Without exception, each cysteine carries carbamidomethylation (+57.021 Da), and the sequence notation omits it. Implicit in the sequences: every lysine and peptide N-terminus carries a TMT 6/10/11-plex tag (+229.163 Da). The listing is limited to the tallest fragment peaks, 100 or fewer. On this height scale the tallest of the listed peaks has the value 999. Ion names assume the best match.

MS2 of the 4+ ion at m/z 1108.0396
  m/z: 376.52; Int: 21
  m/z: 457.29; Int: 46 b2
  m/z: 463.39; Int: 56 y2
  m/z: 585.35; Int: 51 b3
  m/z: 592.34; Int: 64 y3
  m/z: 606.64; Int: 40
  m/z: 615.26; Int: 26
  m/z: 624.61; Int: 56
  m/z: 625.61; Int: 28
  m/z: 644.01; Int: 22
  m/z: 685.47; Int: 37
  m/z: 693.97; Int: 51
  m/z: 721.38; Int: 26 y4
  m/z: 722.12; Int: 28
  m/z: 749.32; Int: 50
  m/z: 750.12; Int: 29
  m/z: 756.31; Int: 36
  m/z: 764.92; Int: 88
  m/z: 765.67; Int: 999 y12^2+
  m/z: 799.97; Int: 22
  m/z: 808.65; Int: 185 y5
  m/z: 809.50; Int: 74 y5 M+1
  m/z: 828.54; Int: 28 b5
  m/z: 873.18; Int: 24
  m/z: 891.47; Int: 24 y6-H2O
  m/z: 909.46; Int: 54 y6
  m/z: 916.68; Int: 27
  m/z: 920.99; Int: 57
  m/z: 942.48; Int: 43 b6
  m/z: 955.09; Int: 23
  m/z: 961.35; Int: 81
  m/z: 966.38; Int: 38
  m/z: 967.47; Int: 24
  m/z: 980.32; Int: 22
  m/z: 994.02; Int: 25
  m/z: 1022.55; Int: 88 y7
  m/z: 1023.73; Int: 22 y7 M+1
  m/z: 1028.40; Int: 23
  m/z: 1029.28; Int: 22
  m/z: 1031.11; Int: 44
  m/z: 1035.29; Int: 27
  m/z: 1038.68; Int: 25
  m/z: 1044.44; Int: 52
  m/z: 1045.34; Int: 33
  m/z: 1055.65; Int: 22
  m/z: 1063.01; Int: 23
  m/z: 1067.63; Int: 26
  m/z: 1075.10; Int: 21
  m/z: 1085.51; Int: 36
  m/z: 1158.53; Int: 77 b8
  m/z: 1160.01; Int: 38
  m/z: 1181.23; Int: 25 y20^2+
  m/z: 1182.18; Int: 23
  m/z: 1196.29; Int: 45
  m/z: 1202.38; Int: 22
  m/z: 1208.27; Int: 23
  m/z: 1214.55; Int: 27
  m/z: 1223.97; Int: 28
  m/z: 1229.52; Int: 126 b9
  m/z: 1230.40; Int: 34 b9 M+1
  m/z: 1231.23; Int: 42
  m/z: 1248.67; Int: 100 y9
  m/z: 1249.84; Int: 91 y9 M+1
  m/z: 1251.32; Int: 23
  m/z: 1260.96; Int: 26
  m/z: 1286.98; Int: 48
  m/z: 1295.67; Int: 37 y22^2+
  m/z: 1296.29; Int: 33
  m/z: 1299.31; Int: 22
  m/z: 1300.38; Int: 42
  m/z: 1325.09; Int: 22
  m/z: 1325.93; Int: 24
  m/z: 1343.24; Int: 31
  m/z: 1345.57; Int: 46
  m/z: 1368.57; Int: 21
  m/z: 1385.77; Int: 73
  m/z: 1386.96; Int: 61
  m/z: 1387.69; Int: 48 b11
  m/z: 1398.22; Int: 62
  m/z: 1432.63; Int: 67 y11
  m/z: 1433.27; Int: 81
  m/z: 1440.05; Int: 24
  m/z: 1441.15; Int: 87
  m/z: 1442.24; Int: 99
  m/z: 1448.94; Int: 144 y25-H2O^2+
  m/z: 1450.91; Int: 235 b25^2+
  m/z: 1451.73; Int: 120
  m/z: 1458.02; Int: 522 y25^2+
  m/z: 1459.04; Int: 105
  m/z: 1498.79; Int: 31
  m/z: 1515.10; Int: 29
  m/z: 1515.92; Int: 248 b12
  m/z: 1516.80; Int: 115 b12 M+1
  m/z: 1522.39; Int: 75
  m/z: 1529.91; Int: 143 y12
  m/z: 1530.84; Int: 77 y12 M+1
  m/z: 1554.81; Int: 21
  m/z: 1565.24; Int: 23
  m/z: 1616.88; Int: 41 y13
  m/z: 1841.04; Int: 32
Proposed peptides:
1. NIQQDNSEAGTQPQVQTDGQQTSQSPPSPELTSEESK (confidence 99%)
Modified residues: only the fixed ones; Elemental formula: C176[13C]8H296N50[15N]2O74; Calculated mass: 4428.1206 Da; Bonds covered: 20 of 36; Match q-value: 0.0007; Protein match: Heat shock protein 105 kDa (Hsph1, Q61699); Residues: 531-567; Observed mass: 4428.129 Da; Residues whose order the peaks leave open: N1-I2, Q4-D5, S7-E8, G10-T11, P13-V15, Q16-T17, D18-Q24, P27-S28, P29-E30, S36-K37

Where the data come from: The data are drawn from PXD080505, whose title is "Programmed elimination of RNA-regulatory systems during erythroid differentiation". The study's record names Homo sapiens and Mus musculus. The sample: material: sorted blood reticulocytes; method: TMT multiplexed, SPS-MS3 with FAIMS; fraction: BPRP fraction 04. The sample was digested using trypsin. Fragmentation used: CID. Fragment tolerance: 0.5 m/z.